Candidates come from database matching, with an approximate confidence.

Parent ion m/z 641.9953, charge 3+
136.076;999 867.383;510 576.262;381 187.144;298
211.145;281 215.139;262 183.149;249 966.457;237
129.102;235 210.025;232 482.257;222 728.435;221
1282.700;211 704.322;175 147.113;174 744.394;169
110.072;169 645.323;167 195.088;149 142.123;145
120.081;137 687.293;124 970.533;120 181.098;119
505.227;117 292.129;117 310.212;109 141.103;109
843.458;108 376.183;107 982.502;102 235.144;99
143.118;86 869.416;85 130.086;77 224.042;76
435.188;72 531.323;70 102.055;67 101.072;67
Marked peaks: 147.113 -> y1, 376.183 -> y3, 505.227 -> y4, 576.262 -> y5, 704.322 -> y6, 867.383 -> y7, 966.457 -> y8, 215.139 -> b2, 129.102 -> y1-H2O, 130.086 -> y1-NH3, 687.293 -> y6-NH3, 187.144 -> a2, 183.149 -> int. PL-CO, 211.145 -> int. PL, 292.129 -> int. YQ, 310.212 -> int. PLV, 435.188 -> int. VGDY, 645.323 -> int. PLVGDY, 101.072 -> Q immonium, 102.055 -> E immonium, 136.076 -> Y immonium
Interpretation: ITPLVGDYVVYQAENDK, 99%
Modifications: none
Theoretical neutral mass: 1922.9626 Da
Bond coverage: 8 of 16
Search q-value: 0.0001
Organism: Bacillus subtilis
Precursor neutral mass: 1922.964 Da

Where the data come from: Sampled organism(s): Bacillus subtilis subsp. subtilis str. 168. Conditions of this sample: strain: 168. Digestion was done with trypsin. Acquired on Q Exactive.